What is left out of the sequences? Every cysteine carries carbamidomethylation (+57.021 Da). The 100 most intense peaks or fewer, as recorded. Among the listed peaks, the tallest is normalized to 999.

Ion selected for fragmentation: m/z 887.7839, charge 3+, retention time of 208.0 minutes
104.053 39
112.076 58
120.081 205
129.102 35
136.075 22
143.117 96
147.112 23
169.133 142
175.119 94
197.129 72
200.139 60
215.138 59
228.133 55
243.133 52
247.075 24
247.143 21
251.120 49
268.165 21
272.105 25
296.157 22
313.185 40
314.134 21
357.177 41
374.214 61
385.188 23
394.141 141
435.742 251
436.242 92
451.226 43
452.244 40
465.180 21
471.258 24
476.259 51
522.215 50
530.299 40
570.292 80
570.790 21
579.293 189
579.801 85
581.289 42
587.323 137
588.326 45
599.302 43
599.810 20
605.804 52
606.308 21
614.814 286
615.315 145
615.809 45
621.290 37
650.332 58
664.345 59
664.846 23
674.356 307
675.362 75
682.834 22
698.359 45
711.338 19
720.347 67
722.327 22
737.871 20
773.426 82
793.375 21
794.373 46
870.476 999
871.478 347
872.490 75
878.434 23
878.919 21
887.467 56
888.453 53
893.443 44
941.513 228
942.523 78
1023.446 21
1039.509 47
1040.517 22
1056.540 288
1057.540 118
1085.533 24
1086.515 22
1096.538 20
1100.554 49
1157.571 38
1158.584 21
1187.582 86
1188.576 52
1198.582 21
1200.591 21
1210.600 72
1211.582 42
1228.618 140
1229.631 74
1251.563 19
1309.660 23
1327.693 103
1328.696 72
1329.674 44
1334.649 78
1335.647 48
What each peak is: [(175.119, "y1"), (374.214, "y4"), (530.299, "y6"), (587.323, "y7"), (674.356, "y8"), (773.426, "y9"), (870.476, "y10"), (435.742, "y10^2"), (941.513, "y11"), (471.258, "y11^2"), (1056.540, "y12"), (1187.582, "y13"), (1334.649, "y14"), (243.133, "b2"), (1100.554, "b9"), (1157.571, "b10"), (579.293, "b10^2"), (1228.618, "b11"), (614.814, "b11^2"), (1327.693, "b12"), (664.345, "b12^2"), (737.871, "b13^2"), (570.292, "y7-NH3"), (1039.509, "y12-NH3"), (296.157, "b3-H2O"), (476.259, "b8-H2O^2"), (1210.600, "b11-H2O"), (1211.582, "b11-NH3"), (605.804, "b11-H2O^2"), (1309.660, "b12-H2O"), (1086.515, "b21-NH3^2"), (215.138, "a2"), (169.133, "int(PV-CO)"), (197.129, "int(PV)"), (200.139, "int(AK)"), (228.133, "int(GAV)"), (247.075, "int(MD)"), (247.143, "int(VF)"), (268.165, "int(APV)"), (394.141, "int(FMD)"), (465.180, "int(FMDA)"), (104.053, "immonium M"), (120.081, "immonium F"), (143.117, "immonium K(ac)"), (436.242, "y10^2 iso1"), (588.326, "y7 iso1"), (606.308, "b11-H2O^2 iso1"), (615.315, "b11^2 iso1"), (664.846, "b12^2 iso1"), (675.362, "y8 iso1"), (871.478, "y10 iso1"), (942.523, "y11 iso1"), (1040.517, "y12-NH3 iso1"), (1057.540, "y12 iso1"), (1158.584, "b10 iso1"), (1188.576, "y13 iso1"), (1229.631, "b11 iso1"), (1328.696, "b12 iso1"), (1335.647, "y14 iso1")]
Putative IDs:
  ELAKEVEK[+42.0106]MGAVFMDAPVSGGVGAAR (confidence 0.35)
  [+42.0106]-ELAKEVEKMGAVFMDAPVSGGVGAAR (confidence 0.35)
  ELAK[+42.0106]EVEKMGAVFMDAPVSGGVGAAR (confidence 0.30)
The peaks do not settle the modification site.
Protein match: 3-hydroxyisobutyrate dehydrogenase, mitochondrial (HIBADH, P31937)
Species: Homo sapiens
Precursor neutral mass: 2660.330 Da

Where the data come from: The sample material stems from Homo sapiens. Conditions of this sample: material: colorectal tissue, microdissected cells (FFPE); clinical group: cancer. Proteolysis was carried out with trypsin. Fragmentation was done with HCD.